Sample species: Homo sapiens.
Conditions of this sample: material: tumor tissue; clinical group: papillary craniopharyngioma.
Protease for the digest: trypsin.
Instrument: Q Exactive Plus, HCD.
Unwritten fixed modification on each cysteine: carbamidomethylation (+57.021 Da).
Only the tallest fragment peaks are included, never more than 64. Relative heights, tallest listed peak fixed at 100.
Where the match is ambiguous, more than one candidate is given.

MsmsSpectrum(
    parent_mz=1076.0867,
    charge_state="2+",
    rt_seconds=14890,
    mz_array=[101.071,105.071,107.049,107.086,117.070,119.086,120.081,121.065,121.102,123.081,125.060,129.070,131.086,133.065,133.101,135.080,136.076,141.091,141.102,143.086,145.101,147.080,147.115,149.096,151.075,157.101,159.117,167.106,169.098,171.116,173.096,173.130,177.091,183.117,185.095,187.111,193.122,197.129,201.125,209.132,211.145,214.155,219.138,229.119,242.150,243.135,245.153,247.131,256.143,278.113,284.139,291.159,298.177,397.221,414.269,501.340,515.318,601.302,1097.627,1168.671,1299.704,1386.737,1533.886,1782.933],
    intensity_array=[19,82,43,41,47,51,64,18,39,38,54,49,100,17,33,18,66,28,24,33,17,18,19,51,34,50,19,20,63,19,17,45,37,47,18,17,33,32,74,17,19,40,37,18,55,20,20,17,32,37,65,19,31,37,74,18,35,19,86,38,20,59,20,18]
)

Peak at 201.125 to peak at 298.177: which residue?
Delta = 97.052; match: proline (P) (residue mass 97.053).

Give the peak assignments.
147.12 y1; 414.27 y4; 515.32 y5; 1097.63 y10; 1168.67 y11; 1299.70 y12; 1386.74 y13; 1782.93 y16; 201.13 b2; 298.18 b3; 173.13 a2; 397.22 int PWL

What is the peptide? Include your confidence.
SLPAPWLSMAPVSWITPGLK
Conf.: 99%

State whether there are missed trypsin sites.
None present.

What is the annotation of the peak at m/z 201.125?
That's b2 at m/z 201.125, in other words the first 2 residues (SL), charge 1+.